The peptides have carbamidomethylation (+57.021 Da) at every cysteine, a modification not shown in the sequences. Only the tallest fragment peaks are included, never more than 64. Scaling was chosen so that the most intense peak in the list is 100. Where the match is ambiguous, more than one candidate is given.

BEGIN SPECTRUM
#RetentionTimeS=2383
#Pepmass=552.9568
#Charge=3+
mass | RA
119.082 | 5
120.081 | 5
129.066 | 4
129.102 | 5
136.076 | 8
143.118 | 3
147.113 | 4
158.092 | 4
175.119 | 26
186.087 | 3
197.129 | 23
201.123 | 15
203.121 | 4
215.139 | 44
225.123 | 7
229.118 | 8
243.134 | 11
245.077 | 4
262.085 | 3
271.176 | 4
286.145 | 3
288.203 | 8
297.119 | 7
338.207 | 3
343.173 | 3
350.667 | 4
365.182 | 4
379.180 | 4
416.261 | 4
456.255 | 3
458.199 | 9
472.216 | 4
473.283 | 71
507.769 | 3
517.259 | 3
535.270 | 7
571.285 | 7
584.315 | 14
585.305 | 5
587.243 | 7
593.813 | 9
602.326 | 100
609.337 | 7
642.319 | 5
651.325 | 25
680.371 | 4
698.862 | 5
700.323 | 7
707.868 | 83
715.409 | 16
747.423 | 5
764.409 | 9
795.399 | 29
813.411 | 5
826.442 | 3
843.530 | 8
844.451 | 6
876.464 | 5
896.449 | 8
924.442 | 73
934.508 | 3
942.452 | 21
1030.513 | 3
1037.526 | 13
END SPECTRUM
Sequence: ELLDRADEIEGQLR 99%
Mods: none
Formula: C69H117N21O26
Monoisotopic mass: 1655.8479 Da
Share of listed intensity explained: 82%
Protein's organism: Cupriavidus necator
Residues whose order the peaks leave open: A6-D7
Fragment matches:
  175.119 y1
  288.203 y2
  416.261 y3
  473.283 y4
  602.326 y5
  715.409 y6
  844.451 y7
  1030.513 y9
  593.813 y10 2+
  651.325 y11 2+
  707.868 y12 2+
  764.409 y13 2+
  243.134 b2
  813.411 b7
  942.452 b8
  158.092 y1-NH3
  271.176 y2-NH3
  456.255 y4-NH3
  584.315 y5-H2O
  826.442 y7-H2O
  642.319 y11-H2O 2+
  698.862 y12-H2O 2+
  225.123 b2-H2O
  338.207 b3-H2O
  609.337 b5-H2O
  680.371 b6-H2O
  795.399 b7-H2O
  924.442 b8-H2O
  1037.526 b9-H2O
  215.139 a2
  186.087 internal GQ
  201.123 internal LD-CO
  229.118 internal LD
  245.077 internal DE
  343.173 internal DRA
  458.199 internal DRAD
  472.216 internal RADE

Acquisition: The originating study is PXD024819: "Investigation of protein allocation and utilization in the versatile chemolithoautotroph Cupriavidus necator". Taxonomy: Cupriavidus necator H16. Recorded for this sample: strain: H16 (DSM 428); genome: GCA_000009285.2; material: whole cells; setting: chemostat steady state; medium: minimal medium, ammonium limitation (fructose carbon source); dilution rate: 0.20 per hour. The enzyme used for digestion was trypsin. Acquired on Q Exactive HF with HCD.